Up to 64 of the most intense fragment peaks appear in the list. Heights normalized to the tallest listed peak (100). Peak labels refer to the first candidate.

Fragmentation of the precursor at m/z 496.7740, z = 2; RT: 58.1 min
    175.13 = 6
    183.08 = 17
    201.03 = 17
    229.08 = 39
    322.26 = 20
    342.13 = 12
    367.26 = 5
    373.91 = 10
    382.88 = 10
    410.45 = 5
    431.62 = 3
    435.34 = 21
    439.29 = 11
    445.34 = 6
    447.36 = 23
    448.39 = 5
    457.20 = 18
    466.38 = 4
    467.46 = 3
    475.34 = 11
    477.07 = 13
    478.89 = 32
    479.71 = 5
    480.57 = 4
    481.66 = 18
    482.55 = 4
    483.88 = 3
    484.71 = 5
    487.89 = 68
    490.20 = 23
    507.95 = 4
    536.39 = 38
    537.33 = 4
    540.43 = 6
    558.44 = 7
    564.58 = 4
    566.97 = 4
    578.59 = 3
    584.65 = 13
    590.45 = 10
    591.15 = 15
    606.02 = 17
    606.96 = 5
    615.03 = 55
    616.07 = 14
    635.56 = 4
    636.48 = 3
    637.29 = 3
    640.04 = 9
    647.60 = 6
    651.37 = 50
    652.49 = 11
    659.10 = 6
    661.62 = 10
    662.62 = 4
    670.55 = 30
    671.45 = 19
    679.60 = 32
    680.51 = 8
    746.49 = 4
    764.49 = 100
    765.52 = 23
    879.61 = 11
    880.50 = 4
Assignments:
ion	m/z
y1+ +R	175.13
y2+ +F	322.26
y3+ +L	435.34
y4+ +T	536.39
y5+ +D	651.37
y6+ +L	764.49
y6++	382.88
y7+ +D	879.61
b2+ +LD	229.08
b3+ +L	342.13
b4+ +D	457.20
b5+ +T	558.44
b6+ +L	671.45
y6-H2O+	746.49
y6-H2O++	373.91
b4-H2O+	439.29
b5-H2O+	540.43
a2+	201.03
p-H2O++	487.89
y4+ isotope	537.33
y5+ isotope	652.49
y6+ isotope	765.52
y7+ isotope	880.50
Plausible peptides:
* LDLDTLFR, 0.99
Molecular formula: C45H73N11O14 | Share of listed intensity explained: 53% | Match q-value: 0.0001 | Taxon: Trypanosoma brucei | Measured neutral mass: 991.533 Da

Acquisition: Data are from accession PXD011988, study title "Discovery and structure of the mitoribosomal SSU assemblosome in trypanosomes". Sample source (organism): Trypanosoma brucei brucei TREU927. Reduction (TCEP), alkylation (iodoacetamide), Lys-C and trypsin digestion, Sep-Pak tC18 cleanup; LC-MS/MS on LTQ Orbitrap Elite, 120,000 resolution MS1, ion trap fragmentation. Sample conditions: strain: TREU927; material: affinity-purified mitoribosomal small subunit assembly intermediate. Proteins were digested with trypsin. Data were collected on LTQ Orbitrap Elite. Expect fragment mass errors of up to 0.5 m/z.